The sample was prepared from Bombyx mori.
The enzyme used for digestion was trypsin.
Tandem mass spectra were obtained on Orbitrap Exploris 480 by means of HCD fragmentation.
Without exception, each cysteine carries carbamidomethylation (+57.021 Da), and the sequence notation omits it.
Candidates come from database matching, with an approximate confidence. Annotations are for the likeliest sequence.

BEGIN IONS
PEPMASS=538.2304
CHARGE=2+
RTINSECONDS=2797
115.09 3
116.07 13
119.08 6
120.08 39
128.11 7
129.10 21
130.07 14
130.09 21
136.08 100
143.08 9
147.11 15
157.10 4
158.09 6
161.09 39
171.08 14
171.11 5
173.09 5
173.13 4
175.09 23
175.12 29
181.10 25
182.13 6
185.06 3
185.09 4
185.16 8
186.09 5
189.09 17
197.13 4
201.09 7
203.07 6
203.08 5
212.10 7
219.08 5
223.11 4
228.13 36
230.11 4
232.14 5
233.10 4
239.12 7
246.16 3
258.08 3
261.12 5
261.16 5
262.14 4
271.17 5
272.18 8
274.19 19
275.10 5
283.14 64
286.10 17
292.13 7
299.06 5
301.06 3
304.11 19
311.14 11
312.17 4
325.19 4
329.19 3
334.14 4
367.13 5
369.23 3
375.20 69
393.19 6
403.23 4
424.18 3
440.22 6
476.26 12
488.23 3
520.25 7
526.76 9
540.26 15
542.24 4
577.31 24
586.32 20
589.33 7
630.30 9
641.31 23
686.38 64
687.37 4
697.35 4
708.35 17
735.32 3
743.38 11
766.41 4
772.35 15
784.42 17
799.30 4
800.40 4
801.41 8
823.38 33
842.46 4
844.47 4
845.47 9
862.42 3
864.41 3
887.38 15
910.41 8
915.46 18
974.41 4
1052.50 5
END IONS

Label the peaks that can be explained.
immonium F (120.08) | y1-NH3 (158.09) | a2 (161.09) | b2-H2O (171.08) | y1 (175.12) | b2 (189.09) | y2 (246.16) | b3-H2O (286.10) | b3 (304.11) | y3-CH4SO (329.19) | y3 (393.19) | y4-CH4SO (476.26) | y4 (540.26) | y5-CH4SO (577.31) | y5 (641.31) | y6-CH4SO (708.35) | y6 (772.35) | y7-CH4SO (823.38) | y7 (887.38) | y8-CH4SO (910.41) | y8 (974.41)

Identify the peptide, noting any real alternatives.
  TSDMTFM[Oxidation]AR | 0.99

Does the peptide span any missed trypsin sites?
Missed cleavages: none.